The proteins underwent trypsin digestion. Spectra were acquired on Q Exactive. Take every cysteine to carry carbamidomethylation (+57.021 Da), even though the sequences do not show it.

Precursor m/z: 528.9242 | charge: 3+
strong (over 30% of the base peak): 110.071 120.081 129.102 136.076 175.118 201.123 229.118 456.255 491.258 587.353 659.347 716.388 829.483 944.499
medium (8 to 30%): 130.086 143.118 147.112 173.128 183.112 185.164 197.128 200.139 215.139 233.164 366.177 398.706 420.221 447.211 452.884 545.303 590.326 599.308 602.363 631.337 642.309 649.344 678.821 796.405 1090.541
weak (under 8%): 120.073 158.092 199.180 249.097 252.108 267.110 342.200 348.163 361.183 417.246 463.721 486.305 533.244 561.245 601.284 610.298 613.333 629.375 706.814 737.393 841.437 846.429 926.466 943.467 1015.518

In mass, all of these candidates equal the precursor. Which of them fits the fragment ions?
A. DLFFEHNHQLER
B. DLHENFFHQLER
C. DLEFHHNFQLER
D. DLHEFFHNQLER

Answer: D (DLHEFFHNQLER). Matched ions (b and y): 7 for A, 8 for B, 6 for C and 12 for D.

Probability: 99%
Fragment assignments:
mz,ion
110.071,imm. H
120.081,imm. F
158.092,y1-NH3
175.118,y1
201.123,a2
229.118,b2
249.097,internal HE-H2O
252.108,internal HN
267.110,internal HE
348.163,b3-H2O
366.177,b3
398.706,y6^2
417.246,y3
452.884,y10^3
545.303,y4
561.245,internal HEFF
601.284,y9-H2O^2
610.298,y9^2
659.347,y5
678.821,y10^2
796.405,y6
943.467,y7
1090.541,y8